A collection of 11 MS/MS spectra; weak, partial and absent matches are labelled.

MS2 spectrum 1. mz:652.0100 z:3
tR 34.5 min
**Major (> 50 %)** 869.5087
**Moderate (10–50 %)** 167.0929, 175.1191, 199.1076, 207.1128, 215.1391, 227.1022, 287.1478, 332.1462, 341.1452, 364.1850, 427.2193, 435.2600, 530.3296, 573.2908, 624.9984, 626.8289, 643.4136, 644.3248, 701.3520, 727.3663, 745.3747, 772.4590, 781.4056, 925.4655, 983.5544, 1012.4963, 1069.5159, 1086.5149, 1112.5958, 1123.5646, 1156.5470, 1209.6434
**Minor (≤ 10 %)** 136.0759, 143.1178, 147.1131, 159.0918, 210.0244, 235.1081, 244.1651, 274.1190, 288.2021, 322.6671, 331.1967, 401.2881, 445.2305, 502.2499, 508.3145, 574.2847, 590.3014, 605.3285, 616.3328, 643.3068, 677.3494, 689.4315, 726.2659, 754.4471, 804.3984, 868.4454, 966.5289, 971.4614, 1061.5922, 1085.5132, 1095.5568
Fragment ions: [(869.5087, "y7"), (745.3747, "b7"), (332.1462, "b2"), (643.4136, "y5"), (227.1022, "internal PE"), (167.0929, "a1"), (983.5544, "y8"), (644.3248, "b6"), (341.1452, "internal PEN"), (1209.6434, "y10"), (727.3663, "b7-18"), (573.2908, "b5"), (199.1076, "internal TP"), (175.1191, "y1"), (772.4590, "y6"), (427.2193, "b3-18"), (364.1850, "b7-18(2+)"), (435.2600, "y7(2+)"), (1112.5958, "y9"), (530.3296, "y4"), (287.1478, "b5(2+)"), (1086.5149, "b10 M+1"), (1085.5132, "b10"), (971.4614, "b9"), (401.2881, "y3"), (322.6671, "b6(2+)"), (616.3328, "a6"), (502.2499, "b4"), (1095.5568, "y9-17"), (966.5289, "y8-17"), (288.2021, "y2"), (754.4471, "y6-18"), (605.3285, "y10(2+)"), (445.2305, "b3")]
Sequences that fit:
1. (cam)-HHLGAATPENPEIELLR - weak, 50%
2. HH(cam)LGAATPENPEIELLR - very weak, 15%
3. H(cam)HLGAATPENPEIELLR - very weak, 10%
4. anything else - very weak, 25%
The peaks do not settle the modification site.

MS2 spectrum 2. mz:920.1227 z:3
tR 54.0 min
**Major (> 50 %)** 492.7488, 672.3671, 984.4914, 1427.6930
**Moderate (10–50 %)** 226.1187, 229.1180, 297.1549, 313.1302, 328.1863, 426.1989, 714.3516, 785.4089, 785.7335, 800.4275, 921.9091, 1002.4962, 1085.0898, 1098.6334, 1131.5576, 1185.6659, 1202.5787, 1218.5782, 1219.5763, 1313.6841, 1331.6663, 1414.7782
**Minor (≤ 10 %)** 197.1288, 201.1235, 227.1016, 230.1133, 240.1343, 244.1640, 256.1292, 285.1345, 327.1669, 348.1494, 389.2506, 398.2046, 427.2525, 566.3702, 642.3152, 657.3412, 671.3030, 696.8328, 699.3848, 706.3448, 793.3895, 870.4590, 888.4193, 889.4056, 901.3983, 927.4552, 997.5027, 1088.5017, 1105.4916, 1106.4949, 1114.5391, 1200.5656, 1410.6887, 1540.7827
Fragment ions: [(672.3671, "y6"), (984.4914, "y8-18"), (1427.6930, "y12"), (492.7488, "y8-18(2+)"), (1202.5787, "y10"), (226.1187, "internal PQ"), (1002.4962, "y8"), (1331.6663, "b11"), (426.1989, "internal PQAE"), (714.3516, "y12(2+)"), (1219.5763, "b10 M+1"), (1218.5782, "b10"), (297.1549, "internal PQA"), (800.4275, "y7"), (1106.4949, "b9 M+1"), (901.3983, "b8-18"), (1105.4916, "b9"), (1540.7827, "y13"), (1200.5656, "b10-18"), (240.1343, "b2-18"), (389.2506, "y3"), (706.3448, "b12-17(2+)")]
Sequences that fit:
1. EKFGDQDVWILPQAEW(ox)QPGETLR - weak, 40%
2. anything else - weak, 60%

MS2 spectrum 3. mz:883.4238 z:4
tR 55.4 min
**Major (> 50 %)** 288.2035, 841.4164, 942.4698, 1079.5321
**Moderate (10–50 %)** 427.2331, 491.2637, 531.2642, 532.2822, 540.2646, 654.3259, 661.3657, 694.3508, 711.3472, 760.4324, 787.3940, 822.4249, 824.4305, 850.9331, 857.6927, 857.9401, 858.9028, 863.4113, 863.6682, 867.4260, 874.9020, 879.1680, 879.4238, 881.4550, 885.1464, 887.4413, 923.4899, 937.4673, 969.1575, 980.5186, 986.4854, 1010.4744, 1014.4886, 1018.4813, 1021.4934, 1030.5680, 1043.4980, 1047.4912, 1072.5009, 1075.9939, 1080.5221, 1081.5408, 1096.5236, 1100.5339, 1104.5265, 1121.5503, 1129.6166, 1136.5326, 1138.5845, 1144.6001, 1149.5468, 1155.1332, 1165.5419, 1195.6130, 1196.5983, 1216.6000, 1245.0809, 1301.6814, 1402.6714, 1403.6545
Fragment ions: [(942.4698, "y7"), (1079.5321, "y8"), (841.4164, "y6"), (288.2035, "y2"), (531.2642, "y8-18(2+)"), (1402.6714, "y10"), (1216.6000, "y9"), (694.3508, "y5"), (879.4238, "p-17(4+) M+1"), (1149.5468, "b18-17(2+)"), (980.5186, "b8"), (540.2646, "y8(2+)"), (1195.6130, "b10"), (879.1680, "p-17(4+)"), (867.4260, "b7"), (532.2822, "b9-18(2+)"), (822.4249, "y12(2+)")]
Sequences that fit:
1. (cam)-YPIEHGIITNWDDM(ox)EKIWHHTFYNELR - very weak, 25%
2. YPIEH(cam)GIITNWDDM(ox)EKIWHHTFYNELR - very weak, 10%
3. anything else - moderate, 65%
The peaks do not settle the modification site.

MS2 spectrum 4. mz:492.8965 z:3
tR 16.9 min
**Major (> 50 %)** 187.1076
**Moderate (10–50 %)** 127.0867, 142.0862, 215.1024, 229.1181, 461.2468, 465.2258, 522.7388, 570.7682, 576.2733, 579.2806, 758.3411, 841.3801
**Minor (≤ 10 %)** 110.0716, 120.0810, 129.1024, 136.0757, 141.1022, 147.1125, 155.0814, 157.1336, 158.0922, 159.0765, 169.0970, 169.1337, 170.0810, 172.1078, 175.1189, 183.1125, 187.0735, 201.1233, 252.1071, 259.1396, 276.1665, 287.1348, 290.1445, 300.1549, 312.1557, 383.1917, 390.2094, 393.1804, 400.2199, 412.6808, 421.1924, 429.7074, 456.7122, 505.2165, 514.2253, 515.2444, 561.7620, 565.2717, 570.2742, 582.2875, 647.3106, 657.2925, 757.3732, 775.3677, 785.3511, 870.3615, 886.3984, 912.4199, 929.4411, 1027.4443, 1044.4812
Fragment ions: [(187.1076, "b2"), (841.3801, "b8"), (175.1189, "y1"), (169.0970, "b2-18"), (120.0810, "immonium F"), (390.2094, "y4"), (158.0922, "y1-17")]
Sequences that fit:
1. SVFMSSTTSASGTGR selected as M+1 - weak, 50%
2. anything else - weak, 50%

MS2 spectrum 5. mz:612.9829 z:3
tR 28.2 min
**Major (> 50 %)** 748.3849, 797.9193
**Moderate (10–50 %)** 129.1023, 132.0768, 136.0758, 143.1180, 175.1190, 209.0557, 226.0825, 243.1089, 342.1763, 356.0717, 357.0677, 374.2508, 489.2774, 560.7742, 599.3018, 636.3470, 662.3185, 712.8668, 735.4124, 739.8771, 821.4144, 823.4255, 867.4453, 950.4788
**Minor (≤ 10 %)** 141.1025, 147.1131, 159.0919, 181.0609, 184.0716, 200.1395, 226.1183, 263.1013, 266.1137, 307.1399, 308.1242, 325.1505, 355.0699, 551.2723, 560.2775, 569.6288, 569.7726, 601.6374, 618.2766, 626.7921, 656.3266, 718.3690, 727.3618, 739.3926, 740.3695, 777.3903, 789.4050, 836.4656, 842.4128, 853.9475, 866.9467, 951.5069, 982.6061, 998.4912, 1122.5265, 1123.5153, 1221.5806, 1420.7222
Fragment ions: -
Sequences that fit: unidentified

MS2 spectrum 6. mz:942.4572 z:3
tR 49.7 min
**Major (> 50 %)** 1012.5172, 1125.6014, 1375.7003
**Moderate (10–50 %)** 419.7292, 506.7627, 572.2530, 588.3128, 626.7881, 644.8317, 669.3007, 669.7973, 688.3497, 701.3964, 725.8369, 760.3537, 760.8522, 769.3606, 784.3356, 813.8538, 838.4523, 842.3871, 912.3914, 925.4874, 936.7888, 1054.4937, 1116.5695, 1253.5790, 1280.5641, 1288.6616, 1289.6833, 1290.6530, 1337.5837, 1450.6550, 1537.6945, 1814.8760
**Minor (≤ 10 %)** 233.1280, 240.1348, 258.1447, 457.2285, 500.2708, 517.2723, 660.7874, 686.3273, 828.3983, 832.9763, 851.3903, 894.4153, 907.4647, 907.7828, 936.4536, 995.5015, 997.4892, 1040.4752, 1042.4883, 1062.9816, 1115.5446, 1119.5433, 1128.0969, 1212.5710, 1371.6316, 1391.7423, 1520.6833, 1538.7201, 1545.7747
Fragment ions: [(1012.5172, "y9"), (1375.7003, "y12"), (1125.6014, "y10"), (588.3128, "y5"), (1337.5837, "b12"), (925.4874, "y8"), (1288.6616, "y11"), (701.3964, "y6"), (838.4523, "y7"), (784.3356, "b6"), (572.2530, "b4"), (760.8522, "b14-17(2+)"), (842.3871, "b15-17(2+)"), (912.3914, "b7"), (419.7292, "y7(2+)"), (1280.5641, "b11"), (725.8369, "b13(2+)"), (688.3497, "y12(2+)"), (1450.6550, "b13"), (769.3606, "b14(2+)"), (506.7627, "y9(2+)"), (760.3537, "b14-18(2+)"), (669.3007, "b5"), (644.8317, "y11(2+)"), (936.7888, "p-17(3+)"), (1054.4937, "b19-17(2+)"), (1537.6945, "b14"), (240.1348, "internal GLS-18"), (907.4647, "y8-18"), (457.2285, "b3"), (1545.7747, "y14"), (1520.6833, "b14-17"), (258.1447, "internal GLS"), (1119.5433, "b20(2+)"), (517.2723, "y4"), (995.5015, "y9-17"), (660.7874, "b12-17(2+)"), (1062.9816, "b19(2+)"), (936.4536, "p-18(3+)")]
Sequences that fit:
1. NWRDPDQTD(-h2o)GLGLSYLSSHIANVER - moderate, 70%
2. NWRDPDQT(-h2o)DGLGLSYLSSHIANVER - very weak, 15%
The peaks do not settle the modification site.

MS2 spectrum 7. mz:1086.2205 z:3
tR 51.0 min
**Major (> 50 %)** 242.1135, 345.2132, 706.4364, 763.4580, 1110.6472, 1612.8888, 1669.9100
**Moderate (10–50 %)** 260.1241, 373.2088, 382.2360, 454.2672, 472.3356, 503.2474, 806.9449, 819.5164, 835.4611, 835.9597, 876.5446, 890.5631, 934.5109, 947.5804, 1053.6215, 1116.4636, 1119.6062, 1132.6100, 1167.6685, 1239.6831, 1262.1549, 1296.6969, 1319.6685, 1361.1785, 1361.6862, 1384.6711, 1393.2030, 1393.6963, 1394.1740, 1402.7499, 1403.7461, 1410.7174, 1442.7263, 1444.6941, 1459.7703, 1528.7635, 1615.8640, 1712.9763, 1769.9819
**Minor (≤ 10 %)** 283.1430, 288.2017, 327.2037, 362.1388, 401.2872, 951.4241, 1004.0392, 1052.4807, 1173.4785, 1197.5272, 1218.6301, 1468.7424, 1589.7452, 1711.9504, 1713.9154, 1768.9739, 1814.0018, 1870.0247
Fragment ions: [(1669.9100, "y14"), (763.4580, "y6"), (242.1135, "b3-18"), (1110.6472, "y9"), (345.2132, "a4"), (260.1241, "b3"), (373.2088, "b4"), (1167.6685, "y10"), (1393.6963, "y25(2+) M+1"), (1361.6862, "y25-64(2+) M+1"), (1459.7703, "y12"), (876.5446, "y7"), (1296.6969, "y11"), (947.5804, "y8"), (835.9597, "y14(2+) M+1"), (1262.1549, "y23(2+)"), (1319.6685, "y24(2+)"), (382.2360, "y6(2+)"), (835.4611, "y14(2+)"), (1132.6100, "y20(2+)"), (1361.1785, "y25-64(2+)"), (1442.7263, "y26(2+)"), (1393.2030, "y25(2+)"), (1769.9819, "y15 M+1"), (1410.7174, "y26-64(2+)"), (454.2672, "b5-18"), (503.2474, "internal PIYE"), (1384.6711, "y25-17(2+)"), (1218.6301, "y22(2+)"), (1768.9739, "y15"), (1004.0392, "y17(2+)"), (401.2872, "y3"), (362.1388, "internal VM(ox)D"), (1870.0247, "y16"), (288.2017, "y2")]
Sequences that fit:
1. TTGIVM(ox)DSGDGVTHTVPIYEGYALPH(cam)AILR - very weak, 35%
2. TTGIVM(ox)DSGDGVTHTVPIYE(cam)GYALPHAILR - very weak, 20%
3. TTGIVM(ox)DSGDGVTH(cam)TVPIYEGYALPHAILR - very weak, 10%
4. anything else - very weak, 35%
The peaks do not settle the modification site.

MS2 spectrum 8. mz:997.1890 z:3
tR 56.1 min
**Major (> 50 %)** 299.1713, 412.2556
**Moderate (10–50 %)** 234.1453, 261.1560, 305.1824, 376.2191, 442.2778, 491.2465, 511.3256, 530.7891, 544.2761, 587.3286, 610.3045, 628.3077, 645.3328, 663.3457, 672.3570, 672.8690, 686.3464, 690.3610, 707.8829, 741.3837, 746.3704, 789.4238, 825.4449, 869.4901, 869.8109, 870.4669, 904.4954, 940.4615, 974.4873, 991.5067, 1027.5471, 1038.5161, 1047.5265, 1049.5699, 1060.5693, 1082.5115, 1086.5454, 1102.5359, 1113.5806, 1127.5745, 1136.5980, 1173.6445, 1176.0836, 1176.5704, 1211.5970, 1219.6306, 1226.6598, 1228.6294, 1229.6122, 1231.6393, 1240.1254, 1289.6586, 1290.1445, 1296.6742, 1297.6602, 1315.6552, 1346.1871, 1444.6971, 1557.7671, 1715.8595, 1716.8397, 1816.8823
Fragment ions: [(299.1713, "b2"), (412.2556, "b3"), (1315.6552, "y12"), (1444.6971, "y13"), (1240.1254, "y22(2+)"), (628.3077, "y6"), (376.2191, "y4"), (869.4901, "y8"), (1289.6586, "y23(2+)"), (741.3837, "y7"), (1176.0836, "y21(2+)"), (491.2465, "y5"), (234.1453, "y2"), (1060.5693, "b8"), (511.3256, "b4"), (1127.5745, "y10"), (305.1824, "y3"), (1102.5359, "y20-18(2+)"), (1173.6445, "b9"), (1228.6294, "y11"), (707.8829, "b12-18(2+)"), (1297.6602, "y12-18"), (991.5067, "p-17(3+)"), (1557.7671, "y14"), (610.3045, "y6-18"), (1346.1871, "y24(2+)"), (672.8690, "b11-17(2+)"), (1816.8823, "y17"), (587.3286, "b9(2+)"), (1211.5970, "y11-17"), (530.7891, "b8(2+)"), (1038.5161, "y19-17(2+)"), (1715.8595, "y16"), (672.3570, "b11-18(2+)")]
Sequences that fit:
1. (cam)-LQLVKEEYITSALESTEEKLHDAASK - moderate, 75%
2. anything else - very weak, 25%

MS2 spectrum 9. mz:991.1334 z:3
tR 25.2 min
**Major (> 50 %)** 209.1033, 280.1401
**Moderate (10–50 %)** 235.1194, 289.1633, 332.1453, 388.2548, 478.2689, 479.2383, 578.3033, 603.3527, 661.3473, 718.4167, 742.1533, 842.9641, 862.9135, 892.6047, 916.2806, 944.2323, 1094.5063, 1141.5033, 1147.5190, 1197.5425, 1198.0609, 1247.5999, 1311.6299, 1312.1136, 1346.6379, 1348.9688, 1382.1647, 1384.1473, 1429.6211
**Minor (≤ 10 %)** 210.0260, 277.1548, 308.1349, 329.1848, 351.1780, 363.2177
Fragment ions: [(209.1033, "b2"), (280.1401, "b3"), (289.1633, "y2"), (1382.1647, "y25(2+)"), (1346.6379, "y24(2+)"), (1247.5999, "b13-17"), (1197.5425, "y21(2+)"), (1141.5033, "y9"), (479.2383, "b5"), (661.3473, "b7-18"), (578.3033, "b6"), (235.1194, "internal PH"), (351.1780, "b4"), (329.1848, "internal QVT"), (363.2177, "internal PHK")]
Sequences that fit:
1. AHAAQVTC(cam)VAASPHKDSVFLSC(cam)SED(me)NR - very weak, 25%
2. AHAAQVTC(cam)VAASPHKDSVFLSC(cam)SE(me)DNR - very weak, 15%
3. anything else - weak, 60%
The peaks do not settle the modification site.

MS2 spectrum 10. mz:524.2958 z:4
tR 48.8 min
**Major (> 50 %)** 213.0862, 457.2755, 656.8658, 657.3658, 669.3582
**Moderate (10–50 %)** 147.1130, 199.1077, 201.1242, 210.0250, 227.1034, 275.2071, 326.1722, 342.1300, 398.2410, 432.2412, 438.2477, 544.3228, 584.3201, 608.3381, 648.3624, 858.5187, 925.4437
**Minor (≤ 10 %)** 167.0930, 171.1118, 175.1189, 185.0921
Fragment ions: [(669.3582, "b7"), (213.0862, "internal PD"), (657.3658, "y10(2+) M+1"), (656.8658, "y10(2+)"), (457.2755, "b5"), (342.1300, "internal PED"), (438.2477, "y10(3+)"), (147.1130, "y1"), (199.1077, "b2-17"), (648.3624, "y10-17(2+)"), (608.3381, "y9(2+)"), (275.2071, "y2"), (227.1034, "internal PE"), (858.5187, "y6"), (584.3201, "internal LYH(cam)L"), (326.1722, "b7-18(2+)"), (185.0921, "internal PD-28"), (171.1118, "internal GL")]
Sequences that fit:
1. SKGLAPDLPEDLYH(cam)LIKK - very weak, 35%
2. anything else - moderate, 65%

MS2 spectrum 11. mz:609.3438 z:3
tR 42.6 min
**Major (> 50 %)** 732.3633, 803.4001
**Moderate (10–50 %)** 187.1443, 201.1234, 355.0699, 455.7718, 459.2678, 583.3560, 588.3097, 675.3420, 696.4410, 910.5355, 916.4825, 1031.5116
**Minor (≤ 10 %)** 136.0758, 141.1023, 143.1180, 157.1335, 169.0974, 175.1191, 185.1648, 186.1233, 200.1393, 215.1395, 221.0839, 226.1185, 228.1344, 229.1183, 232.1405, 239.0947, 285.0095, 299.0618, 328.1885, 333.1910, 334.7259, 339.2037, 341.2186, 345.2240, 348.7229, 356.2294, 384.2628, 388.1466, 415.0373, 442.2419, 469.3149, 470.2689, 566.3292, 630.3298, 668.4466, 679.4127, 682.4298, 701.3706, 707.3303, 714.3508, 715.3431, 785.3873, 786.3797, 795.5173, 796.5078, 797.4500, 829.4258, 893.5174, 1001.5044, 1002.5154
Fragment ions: [(732.3633, "y7"), (803.4001, "y8"), (910.5355, "b8"), (696.4410, "b6"), (1031.5116, "y10"), (675.3420, "y6"), (583.3560, "b5"), (459.2678, "y4"), (916.4825, "y9"), (455.7718, "b8(2+)"), (201.1234, "internal DL-28"), (588.3097, "y5"), (232.1405, "y2"), (175.1191, "y1"), (228.1344, "b2"), (566.3292, "b5-17"), (714.3508, "y7-18"), (229.1183, "internal DL"), (715.3431, "y7-17"), (679.4127, "b6-17"), (356.2294, "b3"), (339.2037, "b3-17"), (200.1393, "a2"), (186.1233, "internal GK"), (469.3149, "b4"), (785.3873, "y8-18"), (893.5174, "b8-17"), (668.4466, "a6"), (345.2240, "y3"), (786.3797, "y8-17"), (442.2419, "y4-17"), (341.2186, "internal LNL"), (143.1180, "a1"), (328.1885, "internal LVD"), (388.1466, "internal GSEN"), (348.7229, "b6(2+)")]
Sequences that fit:
1. (cam)-IGKLNLVDLAGSENIGR - moderate, 70%
2. anything else - very weak, 30%

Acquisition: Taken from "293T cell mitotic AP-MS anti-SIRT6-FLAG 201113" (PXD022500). The sample is from Homo sapiens. The study asks how SIRT6 and the anaphase-promoting complex (APC/C) regulate each other during mitosis. HEK293T cells stably expressing FLAG-tagged SIRT6 or an empty vector were arrested in mitosis with paclitaxel, and anti-FLAG immunoprecipitates were analysed by affinity purification mass spectrometry to find SIRT6 interaction partners. Sample details: strain: HEK293T; material: cells; treatment: paclitaxel (mitotic arrest); time: mitosis; medium: DMEM with 10% fetal bovine serum; extract: anti-FLAG immunoprecipitation, in-gel digest. Protease used: trypsin. The instrument was Q Exactive HF, and the fragmentation method was HCD.